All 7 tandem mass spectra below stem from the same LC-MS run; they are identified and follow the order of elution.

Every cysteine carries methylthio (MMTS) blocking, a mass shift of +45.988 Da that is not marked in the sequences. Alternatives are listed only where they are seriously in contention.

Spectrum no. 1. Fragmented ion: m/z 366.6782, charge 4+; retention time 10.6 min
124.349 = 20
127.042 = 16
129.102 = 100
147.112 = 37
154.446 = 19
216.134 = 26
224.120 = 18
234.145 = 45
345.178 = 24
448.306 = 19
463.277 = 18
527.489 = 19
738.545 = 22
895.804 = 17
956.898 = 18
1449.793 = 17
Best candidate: KSEQEVRDEESK, 90%
Modifications: none | Molecular formula: C58H98N18O26
Explained peaks: y1 +K = 147.11, y2 +S = 234.15, b2 +KS = 216.13, b3 +E = 345.18, y1-H2O = 129.10

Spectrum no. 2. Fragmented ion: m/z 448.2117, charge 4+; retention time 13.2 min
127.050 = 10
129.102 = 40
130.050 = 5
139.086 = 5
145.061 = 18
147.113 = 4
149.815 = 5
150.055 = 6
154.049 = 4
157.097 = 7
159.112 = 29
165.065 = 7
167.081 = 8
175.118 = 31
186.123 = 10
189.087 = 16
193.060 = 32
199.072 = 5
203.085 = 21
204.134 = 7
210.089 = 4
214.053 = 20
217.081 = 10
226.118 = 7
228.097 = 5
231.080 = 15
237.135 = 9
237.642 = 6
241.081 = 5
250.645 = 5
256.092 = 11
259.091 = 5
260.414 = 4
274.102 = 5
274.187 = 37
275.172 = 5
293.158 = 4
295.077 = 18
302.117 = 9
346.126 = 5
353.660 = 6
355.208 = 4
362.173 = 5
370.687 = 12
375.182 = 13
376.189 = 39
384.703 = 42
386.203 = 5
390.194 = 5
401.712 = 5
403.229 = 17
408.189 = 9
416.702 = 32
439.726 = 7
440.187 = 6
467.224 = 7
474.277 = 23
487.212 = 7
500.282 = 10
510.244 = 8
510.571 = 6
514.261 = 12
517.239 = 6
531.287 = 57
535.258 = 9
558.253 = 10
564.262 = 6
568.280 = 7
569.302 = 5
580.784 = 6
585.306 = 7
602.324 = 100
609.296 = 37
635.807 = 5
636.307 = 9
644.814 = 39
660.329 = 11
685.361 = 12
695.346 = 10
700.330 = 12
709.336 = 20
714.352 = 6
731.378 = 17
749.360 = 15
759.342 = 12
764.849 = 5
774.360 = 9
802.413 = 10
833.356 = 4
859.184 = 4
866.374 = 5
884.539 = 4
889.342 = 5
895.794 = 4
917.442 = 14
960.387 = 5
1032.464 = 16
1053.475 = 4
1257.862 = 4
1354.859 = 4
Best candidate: VGSEEAGKDDAQEGNKR, 99%
Modifications: none | Molecular formula: C70H116N24O31
Explained peaks: y1 +R = 175.12, y4 +GNK = 474.28, y4 2+ = 237.64, y6 +QE = 731.38, y7 +A = 802.41, y7 2+ = 401.71, y8 +D = 917.44, y9 +D = 1032.46, y10 2+ +K = 580.78, y11 2+ +G = 609.30, y12 2+ +A = 644.81, y13 2+ +E = 709.34, y16 3+ +GSE = 564.26, b2 +VG = 157.10, y5-H2O = 585.31, y5-H2O 2+ = 293.16, y6-NH3 = 714.35, y12-H2O 2+ = 635.81, y12-NH3 2+ = 636.31, y13-H2O 2+ = 700.33, y14-H2O 2+ = 764.85, b2-H2O = 139.09, b3-H2O = 226.12, a2 = 129.10, GSE-H2O internal = 256.09, GSE internal = 274.10, SEE internal = 346.13, EAGK internal = 386.20

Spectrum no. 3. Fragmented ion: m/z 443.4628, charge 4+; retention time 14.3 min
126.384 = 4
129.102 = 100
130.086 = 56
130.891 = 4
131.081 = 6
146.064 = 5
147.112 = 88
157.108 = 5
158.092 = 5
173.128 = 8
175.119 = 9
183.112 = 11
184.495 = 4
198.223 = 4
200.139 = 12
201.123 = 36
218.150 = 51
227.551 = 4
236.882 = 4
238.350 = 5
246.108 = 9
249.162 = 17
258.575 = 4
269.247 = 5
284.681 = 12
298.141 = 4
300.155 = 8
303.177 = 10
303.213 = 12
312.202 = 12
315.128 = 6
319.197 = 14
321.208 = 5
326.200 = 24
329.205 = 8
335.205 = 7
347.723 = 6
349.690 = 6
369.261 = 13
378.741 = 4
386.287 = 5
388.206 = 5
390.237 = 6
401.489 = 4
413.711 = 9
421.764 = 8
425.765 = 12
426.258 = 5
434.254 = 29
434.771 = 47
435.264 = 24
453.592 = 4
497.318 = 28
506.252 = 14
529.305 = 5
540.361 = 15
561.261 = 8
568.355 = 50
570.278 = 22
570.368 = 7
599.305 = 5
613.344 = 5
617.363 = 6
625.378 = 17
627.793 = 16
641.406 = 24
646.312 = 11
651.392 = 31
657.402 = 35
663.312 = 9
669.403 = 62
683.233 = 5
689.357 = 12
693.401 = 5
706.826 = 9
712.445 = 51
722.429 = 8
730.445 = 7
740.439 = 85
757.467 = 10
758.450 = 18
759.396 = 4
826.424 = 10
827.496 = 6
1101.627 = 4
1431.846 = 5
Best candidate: ISGTSADGAGQHKEEQR, 90%
Modifications: none | Molecular formula: C70H115N25O29
Explained peaks: y1 +R = 175.12, y2 +Q = 303.18, y4 +EE = 561.26, y5 +K = 689.36, y6 2+ +H = 413.71, y8 2+ +GQ = 506.25, y10 2+ +GA = 570.28, y11 2+ +D = 627.79, y12 2+ +A = 663.31, y13 2+ +S = 706.83, b2 +IS = 201.12, y1-H2O = 157.11, y1-NH3 = 158.09, b2-H2O = 183.11, a2 = 173.13
Probably co-isolated: RIVQATAK/2 at m/z 443.77, with y1 = 147.11, y2 = 218.15, y3 = 319.20, b3 = 369.26, b4 = 497.32, b5 = 568.36, y6 = 617.36, b6 = 669.40, y7 = 730.45, b7 = 740.44

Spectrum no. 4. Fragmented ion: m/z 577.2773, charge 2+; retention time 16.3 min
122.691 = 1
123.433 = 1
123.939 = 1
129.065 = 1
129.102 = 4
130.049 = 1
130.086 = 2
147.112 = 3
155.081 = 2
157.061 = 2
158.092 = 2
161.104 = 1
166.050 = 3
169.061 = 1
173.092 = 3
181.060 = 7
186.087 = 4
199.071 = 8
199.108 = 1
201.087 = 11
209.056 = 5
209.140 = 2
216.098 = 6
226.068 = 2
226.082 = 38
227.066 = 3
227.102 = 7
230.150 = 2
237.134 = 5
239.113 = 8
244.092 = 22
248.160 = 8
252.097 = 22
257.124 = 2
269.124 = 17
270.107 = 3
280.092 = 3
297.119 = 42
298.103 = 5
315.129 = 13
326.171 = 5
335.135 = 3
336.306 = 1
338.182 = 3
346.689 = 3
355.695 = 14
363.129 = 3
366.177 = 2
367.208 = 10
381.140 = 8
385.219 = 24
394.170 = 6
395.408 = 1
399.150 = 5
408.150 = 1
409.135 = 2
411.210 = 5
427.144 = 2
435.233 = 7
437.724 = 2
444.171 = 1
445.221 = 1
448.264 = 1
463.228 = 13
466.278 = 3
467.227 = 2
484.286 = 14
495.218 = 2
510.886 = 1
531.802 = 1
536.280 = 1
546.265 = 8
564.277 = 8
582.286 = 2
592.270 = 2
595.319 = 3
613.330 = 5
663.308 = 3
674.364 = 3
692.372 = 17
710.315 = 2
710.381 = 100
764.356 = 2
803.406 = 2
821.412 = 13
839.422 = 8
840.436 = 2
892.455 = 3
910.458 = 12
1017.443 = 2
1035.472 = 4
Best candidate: ENAEPEVHTK, 99%
Modifications: none | Molecular formula: C48H76N14O19
Explained peaks: y1 +K = 147.11, y2 +T = 248.16, y3 +H = 385.22, y4 +V = 484.29, y5 +E = 613.33, y6 +P = 710.38, y6 2+ = 355.70, y7 +E = 839.42, y8 +A = 910.46, b2 +EN = 244.09, b3 +A = 315.13, b4 +E = 444.17, y1-H2O = 129.10, y1-NH3 = 130.09, y2-H2O = 230.15, y3-H2O = 367.21, y4-H2O = 466.28, y5-H2O = 595.32, y6-H2O = 692.37, y6-H2O 2+ = 346.69, y7-H2O = 821.41, y7-H2O 2+ = 411.21, y8-H2O = 892.46, b2-H2O = 226.08, b2-NH3 = 227.07, b3-H2O = 297.12, b3-NH3 = 298.10, b4-NH3 = 427.14, b9-H2O 2+ = 495.22, a2 = 216.10, NA-CO internal = 158.09, AE-CO internal = 173.09, NA internal = 186.09, EP-CO internal = 199.11, AE internal = 201.09, VH-CO internal = 209.14, EP internal = 227.10, VH internal = 237.13, HT internal = 239.11, PEV internal = 326.17, VHT internal = 338.18, EVH internal = 366.18, PEVH internal = 463.23, EVHT internal = 467.23, PEVHT internal = 564.28

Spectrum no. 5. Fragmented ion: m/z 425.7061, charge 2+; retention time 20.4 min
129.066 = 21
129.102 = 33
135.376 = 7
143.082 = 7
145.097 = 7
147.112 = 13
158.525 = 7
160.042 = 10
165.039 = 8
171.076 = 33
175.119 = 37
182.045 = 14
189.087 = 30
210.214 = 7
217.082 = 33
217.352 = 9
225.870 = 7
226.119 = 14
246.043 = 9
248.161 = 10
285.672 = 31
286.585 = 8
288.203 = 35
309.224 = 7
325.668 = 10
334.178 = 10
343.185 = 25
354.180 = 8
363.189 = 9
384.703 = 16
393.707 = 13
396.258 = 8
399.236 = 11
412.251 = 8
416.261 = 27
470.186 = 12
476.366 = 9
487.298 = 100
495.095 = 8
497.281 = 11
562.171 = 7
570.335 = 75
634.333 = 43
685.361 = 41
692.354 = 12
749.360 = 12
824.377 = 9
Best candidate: TDM(ox)AQIR, 99%
Modifications: oxidation on M3 | Molecular formula: C33H59N11O13S
Explained peaks: y1 +R = 175.12, y2 +I = 288.20, y3 +Q = 416.26, y4 +A = 487.30, y5 +M(ox) = 634.33, y6 +D = 749.36, b2 +TD = 217.08, y3-NH3 = 399.24, y5-CH4SO = 570.34, y6-CH4SO = 685.36, a2 = 189.09, precursor-CH4SO 2+ = 393.71

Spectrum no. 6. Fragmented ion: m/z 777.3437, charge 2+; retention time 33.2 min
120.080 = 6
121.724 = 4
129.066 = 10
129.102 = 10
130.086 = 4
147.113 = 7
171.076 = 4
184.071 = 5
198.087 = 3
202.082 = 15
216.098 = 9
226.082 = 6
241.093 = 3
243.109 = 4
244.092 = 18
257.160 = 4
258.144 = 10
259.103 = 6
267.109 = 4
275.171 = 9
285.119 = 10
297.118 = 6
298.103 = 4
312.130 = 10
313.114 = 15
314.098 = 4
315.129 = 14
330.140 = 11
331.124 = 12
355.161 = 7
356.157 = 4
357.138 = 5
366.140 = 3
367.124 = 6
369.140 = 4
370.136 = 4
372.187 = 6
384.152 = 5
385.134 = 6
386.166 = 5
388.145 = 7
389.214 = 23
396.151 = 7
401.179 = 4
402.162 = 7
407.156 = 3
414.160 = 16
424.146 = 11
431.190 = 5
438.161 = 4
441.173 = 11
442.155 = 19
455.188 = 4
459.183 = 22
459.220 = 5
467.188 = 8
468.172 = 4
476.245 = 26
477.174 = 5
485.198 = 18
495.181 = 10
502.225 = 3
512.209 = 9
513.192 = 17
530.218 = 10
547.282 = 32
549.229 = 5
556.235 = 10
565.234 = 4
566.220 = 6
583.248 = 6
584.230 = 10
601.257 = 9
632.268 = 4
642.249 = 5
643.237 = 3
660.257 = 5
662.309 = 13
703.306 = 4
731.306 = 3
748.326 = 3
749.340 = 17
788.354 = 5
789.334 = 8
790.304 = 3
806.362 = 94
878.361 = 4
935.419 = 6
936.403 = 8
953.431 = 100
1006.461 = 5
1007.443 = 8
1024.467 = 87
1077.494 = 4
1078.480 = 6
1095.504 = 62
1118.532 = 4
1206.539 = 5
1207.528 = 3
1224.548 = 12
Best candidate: AGSNEAAFGSDASNQK, 99%
Modifications: none | Molecular formula: C62H96N20O27
Explained peaks: y1 +K = 147.11, y2 +Q = 275.17, y3 +N = 389.21, y4 +S = 476.25, y5 +A = 547.28, y6 +D = 662.31, y7 +S = 749.34, y8 +G = 806.36, y9 +F = 953.43, y10 +A = 1024.47, y11 +A = 1095.50, y12 +E = 1224.55, b2 +AG = 129.07, b3 +S = 216.10, b4 +N = 330.14, b5 +E = 459.18, b6 +A = 530.22, b7 +A = 601.26, b8 +F = 748.33, y1-H2O = 129.10, y1-NH3 = 130.09, y2-H2O = 257.16, y2-NH3 = 258.14, y3-NH3 = 372.19, y4-NH3 = 459.22, y8-H2O = 788.35, y8-NH3 = 789.33, y9-H2O = 935.42, y9-NH3 = 936.40, y10-H2O = 1006.46, y10-NH3 = 1007.44, y11-H2O = 1077.49, y11-NH3 = 1078.48, y12-H2O = 1206.54, y12-NH3 = 1207.53, b3-H2O = 198.09, b4-H2O = 312.13, b4-NH3 = 313.11, b5-H2O = 441.17, b5-NH3 = 442.16, b6-H2O = 512.21, b6-NH3 = 513.19, b7-H2O = 583.25, b7-NH3 = 584.23, a5 = 431.19, a6 = 502.23, SN-H2O internal = 184.07, SN internal = 202.08, NE-H2O internal = 226.08, GSN-H2O internal = 241.09, NQ internal = 243.11, NE internal = 244.09, GSN internal = 259.10, NEA-H2O internal = 297.12, NEA internal = 315.13, SNE internal = 331.12, NEAA internal = 386.17, GSNE internal = 388.15, ASNQ internal = 401.18, SNEA internal = 402.16, FGSD internal = 407.16, Imm-F = 120.08

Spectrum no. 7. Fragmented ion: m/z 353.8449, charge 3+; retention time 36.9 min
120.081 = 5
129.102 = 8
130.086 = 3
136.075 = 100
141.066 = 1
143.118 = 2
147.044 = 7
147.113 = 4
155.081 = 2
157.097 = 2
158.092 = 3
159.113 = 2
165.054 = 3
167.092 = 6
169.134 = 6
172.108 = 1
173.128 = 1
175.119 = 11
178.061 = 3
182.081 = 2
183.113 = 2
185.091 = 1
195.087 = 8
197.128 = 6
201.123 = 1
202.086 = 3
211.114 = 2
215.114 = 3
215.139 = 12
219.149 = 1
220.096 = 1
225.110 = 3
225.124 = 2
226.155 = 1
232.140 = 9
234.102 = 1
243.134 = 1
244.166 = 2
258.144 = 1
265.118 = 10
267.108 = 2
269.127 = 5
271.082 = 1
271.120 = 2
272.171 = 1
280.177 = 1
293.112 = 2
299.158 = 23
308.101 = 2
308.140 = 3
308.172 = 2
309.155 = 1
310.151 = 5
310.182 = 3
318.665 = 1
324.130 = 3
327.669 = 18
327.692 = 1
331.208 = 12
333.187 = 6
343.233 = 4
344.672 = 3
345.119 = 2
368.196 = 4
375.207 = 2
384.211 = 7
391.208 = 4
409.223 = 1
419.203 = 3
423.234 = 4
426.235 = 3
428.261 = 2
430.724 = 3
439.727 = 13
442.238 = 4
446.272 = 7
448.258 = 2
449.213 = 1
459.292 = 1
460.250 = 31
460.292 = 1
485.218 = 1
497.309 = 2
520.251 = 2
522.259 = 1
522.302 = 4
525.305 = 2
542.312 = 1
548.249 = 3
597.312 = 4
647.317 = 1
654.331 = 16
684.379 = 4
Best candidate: YELGHEVGR, 99%
Modifications: none | Molecular formula: C46H70N14O15
Explained peaks: y1 +R = 175.12, y2 +G = 232.14, y3 +V = 331.21, y4 +E = 460.25, y5 +H = 597.31, y5 2+ = 299.16, y6 +G = 654.33, y6 2+ = 327.67, y7 2+ +L = 384.21, b2 +YE = 293.11, y1-NH3 = 158.09, y2-NH3 = 215.11, y4-H2O = 442.24, y6-H2O 2+ = 318.67, y7-H2O 2+ = 375.21, y8-H2O 2+ = 439.73, a2 = 265.12, VG-CO internal = 129.10, VG internal = 157.10, GH-CO internal = 167.09, GH internal = 195.09, EL-CO internal = 215.14, EL-H2O internal = 225.12, EL internal = 243.13, HE internal = 267.11, LGH internal = 308.17, GHE internal = 324.13, Imm-Y = 136.08

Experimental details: This sample is of Marchantia polymorpha origin. Peptides were produced with trypsin as the protease. Fragment spectra were generated by HCD and measured on Orbitrap Exploris 480.